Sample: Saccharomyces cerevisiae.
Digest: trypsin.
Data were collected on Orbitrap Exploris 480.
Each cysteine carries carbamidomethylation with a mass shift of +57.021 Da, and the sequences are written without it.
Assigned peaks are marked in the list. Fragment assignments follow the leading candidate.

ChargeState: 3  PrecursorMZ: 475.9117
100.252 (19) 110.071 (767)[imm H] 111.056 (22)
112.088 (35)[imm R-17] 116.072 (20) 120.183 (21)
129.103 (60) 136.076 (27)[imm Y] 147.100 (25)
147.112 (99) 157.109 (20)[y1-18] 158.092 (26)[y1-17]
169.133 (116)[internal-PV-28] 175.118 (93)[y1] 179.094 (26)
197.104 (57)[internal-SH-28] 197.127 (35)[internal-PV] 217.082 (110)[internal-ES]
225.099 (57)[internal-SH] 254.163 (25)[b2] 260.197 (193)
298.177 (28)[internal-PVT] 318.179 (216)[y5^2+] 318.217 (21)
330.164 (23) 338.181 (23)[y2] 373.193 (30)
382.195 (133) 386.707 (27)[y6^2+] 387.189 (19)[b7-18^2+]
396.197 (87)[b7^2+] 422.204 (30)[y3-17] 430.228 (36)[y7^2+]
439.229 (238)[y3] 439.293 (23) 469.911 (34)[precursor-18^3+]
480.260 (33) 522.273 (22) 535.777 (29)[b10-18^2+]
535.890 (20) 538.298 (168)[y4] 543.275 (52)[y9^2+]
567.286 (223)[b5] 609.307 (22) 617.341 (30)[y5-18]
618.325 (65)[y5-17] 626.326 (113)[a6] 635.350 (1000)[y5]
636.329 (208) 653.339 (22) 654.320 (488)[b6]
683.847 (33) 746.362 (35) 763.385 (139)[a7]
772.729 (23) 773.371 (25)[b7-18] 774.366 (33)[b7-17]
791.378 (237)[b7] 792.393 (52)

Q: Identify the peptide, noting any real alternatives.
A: RPSPESHPVTYR - 0.99

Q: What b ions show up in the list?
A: b2, b5, b6 and b7.

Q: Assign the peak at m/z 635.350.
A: The peak at m/z 635.350 is assigned to y5, which represents the last 5 residues (PVTYR), charge 1+.